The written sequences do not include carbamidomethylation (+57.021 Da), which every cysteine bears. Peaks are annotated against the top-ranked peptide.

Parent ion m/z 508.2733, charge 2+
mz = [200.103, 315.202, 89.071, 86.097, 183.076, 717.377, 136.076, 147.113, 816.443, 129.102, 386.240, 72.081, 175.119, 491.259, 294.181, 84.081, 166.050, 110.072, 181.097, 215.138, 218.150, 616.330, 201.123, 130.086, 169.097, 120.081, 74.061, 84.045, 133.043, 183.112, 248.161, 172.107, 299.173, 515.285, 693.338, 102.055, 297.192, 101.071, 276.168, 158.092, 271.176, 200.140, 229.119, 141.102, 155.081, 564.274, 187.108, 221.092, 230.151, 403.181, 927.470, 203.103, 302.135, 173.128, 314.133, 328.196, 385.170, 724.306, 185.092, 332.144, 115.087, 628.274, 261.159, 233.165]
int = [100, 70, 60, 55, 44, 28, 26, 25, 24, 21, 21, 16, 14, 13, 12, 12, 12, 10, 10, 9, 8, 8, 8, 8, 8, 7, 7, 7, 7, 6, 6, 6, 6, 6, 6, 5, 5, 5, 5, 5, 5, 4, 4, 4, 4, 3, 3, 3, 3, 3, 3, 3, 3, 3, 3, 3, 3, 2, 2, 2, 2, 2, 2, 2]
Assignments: 147.113 -> y1; 218.150 -> y2; 315.202 -> y3; 386.240 -> y4; 515.285 -> y5; 616.330 -> y6; 717.377 -> y7; 816.443 -> y8; 200.103 -> b2; 299.173 -> b3; 129.102 -> y1-H2O; 130.086 -> y1-NH3; 200.140 -> y2-H2O; 201.123 -> y2-NH3; 297.192 -> y3-H2O; 927.470 -> y9-NH3; 183.076 -> b2-NH3; 172.107 -> a2; 271.176 -> a3; 141.102 -> AP-CO internal; 169.097 -> AP internal; 185.092 -> TT-H2O internal; 203.103 -> TT internal; 302.135 -> TEA internal; 314.133 -> TTE-H2O internal; 332.144 -> TTE internal; 403.181 -> TTEA internal; 72.081 -> Imm-V; 74.061 -> Imm-T; 84.045 -> Imm-E-H2O; 84.081 -> Imm-K-NH3; 101.071 -> Imm-Q; 102.055 -> Imm-E
Rank 1: AQVTTEAPAK
Certainty: 99%
Other candidates: none close
Mods: none
Mass error: -2.5 ppm
Explained intensity: 61%
Stretches of unproven order: A1-Q2

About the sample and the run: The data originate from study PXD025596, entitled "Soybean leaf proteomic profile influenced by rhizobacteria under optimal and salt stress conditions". The sample is from Glycine max. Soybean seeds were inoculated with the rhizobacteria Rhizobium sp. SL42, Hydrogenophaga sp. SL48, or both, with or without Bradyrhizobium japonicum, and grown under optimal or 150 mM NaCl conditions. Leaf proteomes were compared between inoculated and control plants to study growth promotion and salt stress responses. Recorded for this sample: material: leaf; setting: growth chamber, vermiculite; time: 28 days after planting. The enzyme used for digestion was trypsin. The mass spectrometer was Q Exactive HF.